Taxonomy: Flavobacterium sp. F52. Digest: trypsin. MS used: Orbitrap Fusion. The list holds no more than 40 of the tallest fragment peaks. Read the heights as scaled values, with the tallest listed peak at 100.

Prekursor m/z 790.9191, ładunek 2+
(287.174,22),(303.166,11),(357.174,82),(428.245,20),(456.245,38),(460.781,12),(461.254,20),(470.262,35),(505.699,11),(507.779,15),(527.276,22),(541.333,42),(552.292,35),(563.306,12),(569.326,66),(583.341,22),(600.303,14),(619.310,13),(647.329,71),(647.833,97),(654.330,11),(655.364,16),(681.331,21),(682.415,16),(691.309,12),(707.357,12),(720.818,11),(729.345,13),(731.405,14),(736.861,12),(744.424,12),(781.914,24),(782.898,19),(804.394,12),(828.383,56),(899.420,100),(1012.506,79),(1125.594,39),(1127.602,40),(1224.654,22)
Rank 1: VAGEVLLAFETEFR
P(correct): 45%
Other candidates: VAGEVLIAFETEFR - 45%
These differ only by I and L, which have the same mass.
Measured neutral mass: 1579.824 Da
Explained peaks (best match):
| m/z | ion |
|---|---|
| 357.174 | b4 |
| 428.245 | a5 |
| 456.245 | b5 |
| 541.333 | a6 |
| 563.306 | y9++ |
| 569.326 | b6 |
| 681.331 | y5 |
| 682.415 | b7 |
| 781.914 | precursor-H2O++ |
| 828.383 | y6 |
| 899.420 | y7 |
| 1012.506 | y8 |
| 1125.594 | y9 |
| 1224.654 | y10 |